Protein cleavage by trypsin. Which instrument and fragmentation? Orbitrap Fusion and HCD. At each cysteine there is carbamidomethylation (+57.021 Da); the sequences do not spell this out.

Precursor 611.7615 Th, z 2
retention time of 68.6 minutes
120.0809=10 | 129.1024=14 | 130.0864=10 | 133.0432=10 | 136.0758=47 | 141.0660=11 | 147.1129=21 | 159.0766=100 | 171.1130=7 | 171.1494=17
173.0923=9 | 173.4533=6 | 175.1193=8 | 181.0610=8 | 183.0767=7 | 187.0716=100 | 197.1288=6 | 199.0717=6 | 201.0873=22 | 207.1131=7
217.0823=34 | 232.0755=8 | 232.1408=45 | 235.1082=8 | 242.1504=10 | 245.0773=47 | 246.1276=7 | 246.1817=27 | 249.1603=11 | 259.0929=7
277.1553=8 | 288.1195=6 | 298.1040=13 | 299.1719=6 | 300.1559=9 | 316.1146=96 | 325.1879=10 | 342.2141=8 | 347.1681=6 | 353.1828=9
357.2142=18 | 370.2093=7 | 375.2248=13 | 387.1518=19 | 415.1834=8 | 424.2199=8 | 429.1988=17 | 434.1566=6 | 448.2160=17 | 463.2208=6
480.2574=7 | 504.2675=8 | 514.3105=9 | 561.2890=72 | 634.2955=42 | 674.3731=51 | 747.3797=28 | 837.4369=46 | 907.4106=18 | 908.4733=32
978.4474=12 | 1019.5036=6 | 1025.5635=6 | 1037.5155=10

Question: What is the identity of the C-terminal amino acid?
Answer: Arginine, symbol R.

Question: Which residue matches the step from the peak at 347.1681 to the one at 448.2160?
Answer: The observed gap, 101.0479, agrees with the residue mass of threonine (T), 101.0477.

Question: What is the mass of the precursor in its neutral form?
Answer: 1221.508 Da, where the mass equals 2 times (m/z − 1.00728).

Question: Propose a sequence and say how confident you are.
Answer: DEACLWTDGR
ID confidence: 99%
Other possibilities: none

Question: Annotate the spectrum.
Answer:
b3	316.1146
b2	245.0773
y2	232.1408
y5	634.2955
a2	217.0823
y6	747.3797
y7	907.4106
y4	448.2160
b3-H2O	298.1040
y8	978.4474
Imm-C(cam)	133.0432
y1	175.1193
a3	288.1195
y3	347.1681
Probable co-eluting peptide: DAEAYLGEEVK, 2+, precursor 612.30. Ions: y1 147.1129, b2 187.0716, y2 246.1817, y3 375.2248, b4 387.1518, y4 504.2675, y5 561.2890, y6 674.3731, y7 837.4369, y8 908.4733, y9 1037.5155